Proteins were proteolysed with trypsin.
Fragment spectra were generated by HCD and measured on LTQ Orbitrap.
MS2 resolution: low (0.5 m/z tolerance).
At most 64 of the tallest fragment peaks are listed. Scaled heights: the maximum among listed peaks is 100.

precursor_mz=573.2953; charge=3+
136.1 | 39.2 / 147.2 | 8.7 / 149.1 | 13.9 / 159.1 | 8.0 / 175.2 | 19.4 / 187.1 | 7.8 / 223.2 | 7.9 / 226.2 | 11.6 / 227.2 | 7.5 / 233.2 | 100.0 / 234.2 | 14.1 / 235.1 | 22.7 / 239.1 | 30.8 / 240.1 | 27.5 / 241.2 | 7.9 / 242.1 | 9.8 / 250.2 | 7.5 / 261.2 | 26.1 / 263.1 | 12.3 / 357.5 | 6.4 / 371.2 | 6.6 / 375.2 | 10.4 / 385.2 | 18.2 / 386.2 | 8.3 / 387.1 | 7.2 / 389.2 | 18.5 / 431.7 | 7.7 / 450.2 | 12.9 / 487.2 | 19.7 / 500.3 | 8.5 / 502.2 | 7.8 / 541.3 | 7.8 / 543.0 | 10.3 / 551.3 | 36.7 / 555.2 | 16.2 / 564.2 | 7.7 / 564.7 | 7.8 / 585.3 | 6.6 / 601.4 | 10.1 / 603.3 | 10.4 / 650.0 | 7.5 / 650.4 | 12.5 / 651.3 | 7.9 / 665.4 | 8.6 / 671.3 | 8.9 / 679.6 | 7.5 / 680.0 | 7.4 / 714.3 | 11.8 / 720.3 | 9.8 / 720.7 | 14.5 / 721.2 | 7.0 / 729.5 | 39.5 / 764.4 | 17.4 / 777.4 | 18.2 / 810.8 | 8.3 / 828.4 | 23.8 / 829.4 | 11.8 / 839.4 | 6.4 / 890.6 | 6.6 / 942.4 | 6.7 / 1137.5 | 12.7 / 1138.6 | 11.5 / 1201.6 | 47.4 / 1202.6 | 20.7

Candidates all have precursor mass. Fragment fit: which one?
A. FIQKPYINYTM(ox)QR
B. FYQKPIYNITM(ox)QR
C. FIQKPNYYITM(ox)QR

A
Matched b and y ions: 14 for A, 5 for B and 9 for C.

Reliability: 0.99
Ions assigned: 136.1: imm. Y | 175.2: y1 | 233.2: a2 | 261.2: b2 | 371.2: b3-H2O | 389.2: b3 or b6++ | 450.2: y3 | 500.3: b4-NH3 | 551.3: y4 | 601.4: y9++ | 665.4: y10++ | 714.3: y5 | 729.5: y11++ | 777.4: b6 | 828.4: y6 | 829.4: y6 isotope | 890.6: b7 | 1201.6: y9 | 1202.6: y9 isotope